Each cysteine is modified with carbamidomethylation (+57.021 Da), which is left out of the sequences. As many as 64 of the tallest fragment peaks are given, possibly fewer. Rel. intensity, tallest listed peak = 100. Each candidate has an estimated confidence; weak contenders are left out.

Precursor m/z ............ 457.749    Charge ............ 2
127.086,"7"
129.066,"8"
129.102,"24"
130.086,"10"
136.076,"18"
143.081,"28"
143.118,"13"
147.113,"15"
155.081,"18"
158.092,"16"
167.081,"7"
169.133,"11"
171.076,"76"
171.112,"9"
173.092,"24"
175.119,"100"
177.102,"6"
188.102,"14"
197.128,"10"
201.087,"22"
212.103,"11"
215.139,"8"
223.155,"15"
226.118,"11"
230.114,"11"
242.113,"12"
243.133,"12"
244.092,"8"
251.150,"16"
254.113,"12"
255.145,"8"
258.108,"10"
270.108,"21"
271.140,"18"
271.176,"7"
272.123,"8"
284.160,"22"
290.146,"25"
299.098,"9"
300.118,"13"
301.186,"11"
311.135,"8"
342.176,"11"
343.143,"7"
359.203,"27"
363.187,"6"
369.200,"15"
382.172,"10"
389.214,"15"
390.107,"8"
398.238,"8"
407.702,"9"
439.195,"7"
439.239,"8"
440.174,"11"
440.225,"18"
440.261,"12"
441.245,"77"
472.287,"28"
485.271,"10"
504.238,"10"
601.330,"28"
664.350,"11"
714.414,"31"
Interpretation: AELEIPSR, 99%
PTMs: none; Matched intensity: 27%; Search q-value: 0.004; Peptide ends: one end was not made by the enzyme
Peak assignments: y1-NH3 = 158.092; a2 = 173.092; y1 = 175.119; b2 = 201.087; y3-NH3 = 342.176; y3 = 359.203; y4 = 472.287; y5 = 601.330; y6 = 714.414

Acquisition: Species sampled: Homo sapiens. The study examines newly synthesised proteins in human intervertebral disc tissue to compare young (scoliosis surgery) and aged degenerated discs. Nucleus pulposus and annulus fibrosus explants were cultured ex vivo with heavy arginine and lysine so that only newly made proteins carry the label. The sample: material: annulus fibrosus; treatment: ex vivo explant culture with heavy arginine and lysine in hypoxia (1% oxygen); time: 7 days; medium: arginine- and lysine-free alpha-MEM with 10% dialysed FBS, Arg6 and Lys4. The proteins were cleaved with trypsin. Acquisition details: instrument Orbitrap Fusion Lumos, fragmentation HCD.